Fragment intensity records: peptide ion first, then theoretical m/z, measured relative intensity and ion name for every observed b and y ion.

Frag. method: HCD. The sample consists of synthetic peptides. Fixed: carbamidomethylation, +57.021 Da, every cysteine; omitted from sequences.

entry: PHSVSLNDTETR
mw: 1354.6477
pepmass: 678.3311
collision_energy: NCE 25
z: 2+
moz: [1181.543,1121.543,1080.496,1034.511,935.443,850.405,848.411,735.378,735.327,629.805,621.336,621.284,508.251,506.257,421.219,322.151,276.167,235.119,175.119]
intensity: [1,100,7,19,30,5,9,1,8,63,2,3,3,10,7,9,12,95,3]
assignment: ["b11","y10","b10","y9","y8","b8","y7","b7","y6","y11^2","b6","y5","b5","y4","b4","b3","y2","b2","y1"]

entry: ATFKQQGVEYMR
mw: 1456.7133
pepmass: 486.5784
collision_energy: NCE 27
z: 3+
moz: [1010.472,882.414,761.394,754.355,697.334,693.845,643.322,598.265,569.787,469.223,381.201,306.159,175.119,173.092]
intensity: [28,11,22,26,18,12,80,100,27,34,14,6,18,25]
assignment: ["y8","y7","b7","y6","y5","y11^2","y10^2","y4","y9^2","y3","b7^2","y2","y1","b2"]

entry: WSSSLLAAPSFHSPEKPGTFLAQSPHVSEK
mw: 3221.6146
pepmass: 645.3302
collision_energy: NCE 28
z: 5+
moz: [1497.770,1155.579,1095.579,1038.529,982.495,970.000,926.484,911.458,863.433,850.431,826.752,803.073,799.386,783.400,771.395,749.388,745.388,741.711,696.367,692.688,647.002,627.316,617.992,599.315,561.267,548.293,499.928,491.751,462.256,456.233,392.203,363.187,361.151,348.687,274.119,147.113]
intensity: [10,7,23,21,43,29,32,37,10,66,39,100,15,50,26,62,12,7,62,17,9,18,11,19,10,7,27,6,17,18,8,42,18,12,39,33]
assignment: ["y14","y21^2","y10","y19^2","y9","y18^2","y17^2","y8","b16^2","y24^3","y23^3","y22^3","b15^2","y7","b22^3","y14^2","b7","y20^3","y6","y19^3","y18^3","b18^3","y17^3","y5","b5","y10^2","y14^3","y9^2","y4","y8^2","y7^2","y3","b3","y6^2","b2","y1"]

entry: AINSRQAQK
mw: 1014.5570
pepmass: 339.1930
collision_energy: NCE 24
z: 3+
moz: [472.767,416.225,359.204,185.128,147.113]
intensity: [24,100,7,6,14]
assignment: ["y8^2","y7^2","y6^2","b2","y1"]

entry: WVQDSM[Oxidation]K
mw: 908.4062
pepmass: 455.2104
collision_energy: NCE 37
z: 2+
moz: [723.334,624.266,496.207,381.180,294.148,286.155,147.113]
intensity: [29,28,42,54,31,9,100]
assignment: ["y6","y5","y4","y3","y2","b2","y1"]

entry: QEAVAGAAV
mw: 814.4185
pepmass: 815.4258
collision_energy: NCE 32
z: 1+
moz: [698.347,627.310,558.325,556.273,499.251,487.287,428.214,388.219,329.146,317.182,260.160,258.108,189.123,118.086]
intensity: [7,15,1,10,14,4,34,8,100,3,1,47,8,1]
assignment: ["b8","b7","y7","b6","b5","y6","b4","y5","b3","y4","y3","b2","y2","y1"]

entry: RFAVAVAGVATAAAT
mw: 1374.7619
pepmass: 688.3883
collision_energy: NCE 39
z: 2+
moz: [1185.674,1043.600,942.552,871.515,772.446,715.425,644.388,545.319,522.303,474.282,471.780,436.261,386.727,358.216,191.103,120.066]
intensity: [3,3,10,24,100,17,22,11,3,4,4,14,29,19,7,13]
assignment: ["b13","b11","b10","b9","b8","b7","b6","b5","b11^2","b4","b10^2","b9^2","b8^2","b7^2","y2","y1"]

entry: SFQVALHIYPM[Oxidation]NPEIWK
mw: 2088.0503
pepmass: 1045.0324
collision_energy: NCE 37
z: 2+
moz: [1643.789,1443.709,1417.693,1306.650,1303.650,1193.566,1059.562,1030.503,896.499,786.414,783.415,672.372,646.356,575.319,533.272,530.285,462.235,446.276,363.166,333.192,235.108,147.113]
intensity: [5,7,6,5,5,9,66,20,75,11,95,62,32,4,49,10,38,23,79,100,36,31]
assignment: ["b14","y11","b12","y10","b11","y9","b9","y8","b8","y6","b7","y5","b6","y4","b5","b9^2","b4","y3","b3","y2","b2","y1"]

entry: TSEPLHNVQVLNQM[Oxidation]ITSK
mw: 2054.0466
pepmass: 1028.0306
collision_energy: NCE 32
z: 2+
moz: [1720.869,1607.785,1527.795,1460.749,1390.736,1332.691,1276.693,1218.648,1177.625,1105.564,1049.566,1006.495,950.498,878.437,869.469,860.938,804.396,779.368,764.401,730.878,723.371,666.849,665.325,595.312,553.285,528.266,448.277,415.182,335.193,318.130,234.145,189.087,147.113]
intensity: [18,17,23,31,45,38,34,69,24,93,28,70,51,64,94,19,25,84,62,48,16,25,70,28,19,13,51,17,100,15,60,21,22]
assignment: ["b15","b14","y13","b13","y12","b12","y11","b11","y10","b10","y9","b9","y8","b8","y15^2","b15^2","b14^2","b7","y13^2","b13^2","y6","b12^2","b6","y5","b10^2","b5","y4","b4","y3","b3","y2","b2","y1"]

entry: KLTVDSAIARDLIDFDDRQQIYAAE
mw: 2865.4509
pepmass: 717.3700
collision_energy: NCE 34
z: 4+
moz: [1207.637,1155.572,1151.095,1087.066,1023.037,944.986,907.140,887.473,883.461,859.782,805.427,767.733,756.425,725.046,718.027,715.398,698.912,682.360,644.361,642.370,585.828,557.329,453.198,442.302,343.234,290.135,242.186,219.098,148.060]
intensity: [5,1,5,7,1,2,1,4,12,16,34,47,11,6,13,2,5,1,2,7,3,4,4,3,4,7,14,55,100]
assignment: ["b21^2","y20^2","b20^2","b19^2","b18^2","b17^2","b24^3","b16^2","b23^3","b22^3","b21^3","b20^3","b14^2","b19^3","y18^3","b7","b13^2","b18^3","b6","b12^2","b11^2","b5","y4","b4","b3","y3","b2","y2","y1"]

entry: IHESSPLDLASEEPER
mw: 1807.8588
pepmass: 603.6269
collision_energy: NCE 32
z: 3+
moz: [1158.564,1150.574,1063.542,1045.480,992.505,930.453,879.421,817.369,764.394,746.332,715.344,659.299,651.310,628.312,575.791,554.257,532.275,530.257,496.756,467.225,440.214,409.188,401.214,382.701,380.193,373.669,330.153,304.162,251.150,175.119]
intensity: [1,1,3,10,9,8,80,52,9,100,1,27,5,1,1,36,3,33,11,5,25,1,42,4,12,2,1,1,13,11]
assignment: ["y10","b11","b10","y9","b9","y8","b8","y7","b7","y6","y13^2","y5","b6","y11^2","b11^2","b5","b10^2","y4","b9^2","b4","b8^2","y7^2","y3","b7^2","b3","y6^2","y5^2","y2","b2","y1"]

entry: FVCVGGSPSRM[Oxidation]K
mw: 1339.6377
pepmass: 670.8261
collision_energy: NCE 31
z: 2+
moz: [1094.508,934.477,835.409,778.388,721.366,634.334,597.292,547.758,506.243,467.742,418.208,407.175,247.144,147.113]
intensity: [32,33,100,18,5,27,12,67,5,6,5,55,22,15]
assignment: ["y10","y9","y8","y7","y6","y5","y11^2","y10^2","b4","y9^2","y8^2","b3","b2","y1"]

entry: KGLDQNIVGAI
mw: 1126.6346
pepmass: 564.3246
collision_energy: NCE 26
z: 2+
moz: [996.547,925.510,868.489,769.420,714.414,656.336,586.356,542.293,498.777,472.313,463.259,434.748,414.235,385.214,359.229,328.672,299.208,260.160,203.139,186.124,132.102]
intensity: [71,86,100,81,1,32,1,5,11,1,54,24,4,29,18,7,2,34,39,2,88]
assignment: ["b10","b9","b8","b7","y7","b6","y6","b5","b10^2","y5","b9^2","b8^2","b4","b7^2","y4","b6^2","b3","y3","y2","b2","y1"]